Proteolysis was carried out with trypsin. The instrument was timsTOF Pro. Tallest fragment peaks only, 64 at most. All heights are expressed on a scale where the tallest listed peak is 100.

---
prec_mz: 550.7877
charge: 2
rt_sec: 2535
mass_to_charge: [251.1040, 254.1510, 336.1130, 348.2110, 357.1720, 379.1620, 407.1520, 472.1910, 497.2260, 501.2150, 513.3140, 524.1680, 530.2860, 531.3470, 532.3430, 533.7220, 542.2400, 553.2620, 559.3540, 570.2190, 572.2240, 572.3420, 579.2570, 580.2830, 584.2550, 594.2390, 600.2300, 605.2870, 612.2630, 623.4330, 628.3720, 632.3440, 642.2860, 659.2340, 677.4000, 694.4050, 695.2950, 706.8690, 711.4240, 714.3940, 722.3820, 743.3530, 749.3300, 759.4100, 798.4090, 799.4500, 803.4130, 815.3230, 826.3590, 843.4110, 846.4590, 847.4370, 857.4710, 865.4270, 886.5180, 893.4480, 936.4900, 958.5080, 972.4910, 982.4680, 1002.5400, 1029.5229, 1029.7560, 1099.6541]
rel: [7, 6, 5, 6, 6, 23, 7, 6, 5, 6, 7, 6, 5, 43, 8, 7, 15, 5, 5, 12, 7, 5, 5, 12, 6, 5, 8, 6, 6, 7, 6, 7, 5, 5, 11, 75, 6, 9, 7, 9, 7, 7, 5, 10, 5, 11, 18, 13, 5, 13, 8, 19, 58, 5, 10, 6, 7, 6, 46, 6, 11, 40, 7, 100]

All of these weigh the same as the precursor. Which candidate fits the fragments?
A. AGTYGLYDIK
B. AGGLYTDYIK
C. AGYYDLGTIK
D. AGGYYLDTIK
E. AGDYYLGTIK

E

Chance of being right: 99%
Peak identities:
y5+: 531.3470
y6+: 694.4050
y7+: 857.4710
y8+: 972.4910
y9+: 1029.5229
b4+: 407.1520
b5+: 570.2190
y6-NH3+: 677.4000